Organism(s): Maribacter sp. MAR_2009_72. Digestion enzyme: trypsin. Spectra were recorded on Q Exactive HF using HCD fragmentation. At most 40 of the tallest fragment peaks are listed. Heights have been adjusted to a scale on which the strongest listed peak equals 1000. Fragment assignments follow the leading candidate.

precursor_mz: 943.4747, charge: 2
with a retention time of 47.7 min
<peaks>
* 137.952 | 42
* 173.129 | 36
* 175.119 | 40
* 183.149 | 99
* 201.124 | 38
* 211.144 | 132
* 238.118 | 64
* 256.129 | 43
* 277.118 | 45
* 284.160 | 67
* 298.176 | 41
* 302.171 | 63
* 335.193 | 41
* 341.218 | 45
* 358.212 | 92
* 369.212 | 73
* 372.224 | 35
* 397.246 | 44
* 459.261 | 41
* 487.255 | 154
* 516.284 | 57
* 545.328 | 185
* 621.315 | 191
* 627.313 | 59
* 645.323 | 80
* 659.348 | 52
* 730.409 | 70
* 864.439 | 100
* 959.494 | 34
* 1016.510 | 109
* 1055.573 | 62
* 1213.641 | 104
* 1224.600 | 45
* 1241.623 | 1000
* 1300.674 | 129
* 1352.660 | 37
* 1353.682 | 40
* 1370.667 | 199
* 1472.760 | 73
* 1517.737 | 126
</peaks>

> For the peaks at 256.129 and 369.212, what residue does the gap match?
The step is 113.083; leucine or isoleucine (L/I) has residue mass 113.084 and matches it.

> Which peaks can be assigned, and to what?
175.119: y1, 183.149: int(PL-CO), 211.144: int(PL), 238.118: b3-H2O, 256.129: b3, 277.118: int(FE), 298.176: int(SPL), 341.218: a4, 358.212: int(PLF), 369.212: b4, 487.255: int(PLFE), 516.284: b5, 621.315: y11 2+, 627.313: b6-H2O, 645.323: b6, 659.348: y5, 864.439: y15 2+, 959.494: y8, 1016.510: y9, 1224.600: y11-NH3, 1241.623: y11, 1352.660: y12-H2O, 1370.667: y12, 1517.737: y13

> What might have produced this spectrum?
ASPLFEPQGSNVNQLER
Conf.: firm, 99%
Likely interfering peptide: TVTITASGTLPDGQPITSK [z=2] - 201.124: b2, 302.171: b3, 335.193: y3, 545.328: y5, 730.409: y7, 1055.573: y10, 1213.641: y12, 1300.674: y13, 1472.760: y15